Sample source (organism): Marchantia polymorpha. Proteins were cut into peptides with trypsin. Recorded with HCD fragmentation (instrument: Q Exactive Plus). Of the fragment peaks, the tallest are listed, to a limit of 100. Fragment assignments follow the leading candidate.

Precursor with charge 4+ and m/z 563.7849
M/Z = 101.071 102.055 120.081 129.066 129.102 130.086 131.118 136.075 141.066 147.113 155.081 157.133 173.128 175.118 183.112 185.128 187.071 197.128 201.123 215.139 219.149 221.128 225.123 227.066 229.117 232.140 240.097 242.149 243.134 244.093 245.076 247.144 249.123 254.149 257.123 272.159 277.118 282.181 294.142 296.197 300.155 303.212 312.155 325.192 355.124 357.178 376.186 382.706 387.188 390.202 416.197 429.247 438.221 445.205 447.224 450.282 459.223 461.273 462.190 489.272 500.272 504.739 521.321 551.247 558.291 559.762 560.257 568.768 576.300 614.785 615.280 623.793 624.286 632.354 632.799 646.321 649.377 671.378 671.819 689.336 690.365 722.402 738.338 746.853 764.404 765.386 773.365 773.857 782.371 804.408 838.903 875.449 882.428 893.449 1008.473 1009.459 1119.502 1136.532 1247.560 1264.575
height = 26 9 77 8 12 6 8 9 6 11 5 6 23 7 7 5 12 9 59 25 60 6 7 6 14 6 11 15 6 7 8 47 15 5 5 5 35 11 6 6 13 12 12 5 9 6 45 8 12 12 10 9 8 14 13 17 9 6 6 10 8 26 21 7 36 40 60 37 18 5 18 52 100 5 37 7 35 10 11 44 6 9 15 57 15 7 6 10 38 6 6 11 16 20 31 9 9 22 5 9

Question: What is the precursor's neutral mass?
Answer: M = (m/z − 1.00728) × 4 = 2251.110 Da.

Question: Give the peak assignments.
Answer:
  147.113 y1
  303.212 y2
  450.282 y3
  521.321 y4
  649.377 y5
  325.192 y5 2+
  764.404 y6
  382.706 y6 2+
  893.449 y7
  447.224 y7 2+
  1008.473 y8
  504.739 y8 2+
  1136.532 y9
  568.768 y9 2+
  632.799 y10 2+
  689.336 y11 2+
  746.853 y12 2+
  782.371 y13 2+
  882.428 y15 2+
  247.144 b2
  376.186 b3
  489.272 b4
  576.300 b5
  875.449 b8
  129.102 y1-H2O
  130.086 y1-NH3
  632.354 y5-NH3
  438.221 y7-H2O 2+
  1119.502 y9-NH3
  559.762 y9-H2O 2+
  560.257 y9-NH3 2+
  1247.560 y10-NH3
  623.793 y10-H2O 2+
  624.286 y10-NH3 2+
  738.338 y12-NH3 2+
  773.365 y13-H2O 2+
  773.857 y13-NH3 2+
  558.291 b5-H2O
  671.378 b6-H2O
  219.149 a2
  461.273 a4
  157.133 int(LA-CO)
  173.128 int(IS-CO)
  183.112 int(IS-H2O)
  185.128 int(LA)
  187.071 int(AD)
  201.123 int(IS)
  215.139 int(EI-CO)
  225.123 int(EI-H2O)
  227.066 int(DE-H2O)
  229.117 int(DL)
  242.149 int(LQ)
  243.134 int(EI)
  244.093 int(QD)
  245.076 int(DE)
  249.123 int(FE-CO)
  254.149 int(SLA-H2O)
  257.123 int(QQ)
  272.159 int(SLA)
  277.118 int(FE)
  300.155 int(LAD)
  357.178 int(DLQ)
  387.188 int(SLAD)
  390.202 int(FEI)
  101.071 Q immonium
  102.055 E immonium
  120.081 F immonium

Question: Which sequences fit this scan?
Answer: VFEISLADLQQDEDQAFRK (0.99)

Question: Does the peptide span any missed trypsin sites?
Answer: 1 in total, after R18.

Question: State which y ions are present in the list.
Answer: y1, y2, y3, y4, y5, y6, y7, y8, y9, y10, y11, y12, y13 and y15.

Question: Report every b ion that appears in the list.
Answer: b2, b3, b4, b5 and b8.

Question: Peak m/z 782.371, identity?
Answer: Peak at m/z 782.371, assigned y13 2+: the last 13 residues (ADLQQDEDQAFRK), charge 2+.